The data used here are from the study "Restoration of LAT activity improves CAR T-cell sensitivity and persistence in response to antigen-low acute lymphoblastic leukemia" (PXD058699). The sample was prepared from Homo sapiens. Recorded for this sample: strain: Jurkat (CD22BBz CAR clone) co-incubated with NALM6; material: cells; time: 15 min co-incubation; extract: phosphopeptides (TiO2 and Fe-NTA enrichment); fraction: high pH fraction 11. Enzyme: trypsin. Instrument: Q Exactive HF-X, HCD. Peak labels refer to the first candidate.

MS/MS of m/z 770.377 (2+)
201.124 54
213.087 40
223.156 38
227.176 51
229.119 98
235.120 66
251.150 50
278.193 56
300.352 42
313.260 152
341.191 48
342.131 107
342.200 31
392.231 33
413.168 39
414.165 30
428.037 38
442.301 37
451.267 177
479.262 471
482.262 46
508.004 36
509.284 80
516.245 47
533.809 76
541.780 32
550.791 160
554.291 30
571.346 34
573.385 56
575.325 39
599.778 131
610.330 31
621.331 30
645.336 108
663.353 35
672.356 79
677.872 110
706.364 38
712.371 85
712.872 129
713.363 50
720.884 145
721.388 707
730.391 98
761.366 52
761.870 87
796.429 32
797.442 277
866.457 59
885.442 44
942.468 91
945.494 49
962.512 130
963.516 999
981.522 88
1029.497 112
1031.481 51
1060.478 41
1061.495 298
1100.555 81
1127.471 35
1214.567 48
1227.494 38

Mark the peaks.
{"313.26": "y2", "442.30": "y3", "571.35": "y4", "797.44": "y6", "1061.50": "y8", "599.78": "y9 2+", "712.87": "y11 2+", "229.12": "b2", "342.20": "b3", "479.26": "b4", "1227.49": "b10", "866.46": "y7-H3PO4", "963.52": "y8-H3PO4", "482.26": "y8-H3PO4 2+", "550.79": "y9-H3PO4 2+", "645.34": "b6-H3PO4", "201.12": "a2", "451.27": "a4", "721.39": "prec-H3PO4 2+", "761.37": "prec-H2O 2+", "761.87": "prec-NH3 2+", "223.16": "LH-CO internal", "227.18": "LL internal", "235.12": "HP internal", "251.15": "LH internal"}

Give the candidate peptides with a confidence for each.
DLLHPS[+79.9663]PEEEK[+4.0251]R[+6.0201]
P(correct): 0.99

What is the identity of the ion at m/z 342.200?
m/z 342.200 is labelled b3, which refers to the first 3 residues (DLL), charge 1+.

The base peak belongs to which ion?
mz=963.516; ion=y8-H3PO4; description=the last 8 residues (PSPEEEKR), charge 1+ after loss of phosphoric acid

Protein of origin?
Small ribosomal subunit protein eS27 (RPS27, P42677), residues 6 to 17.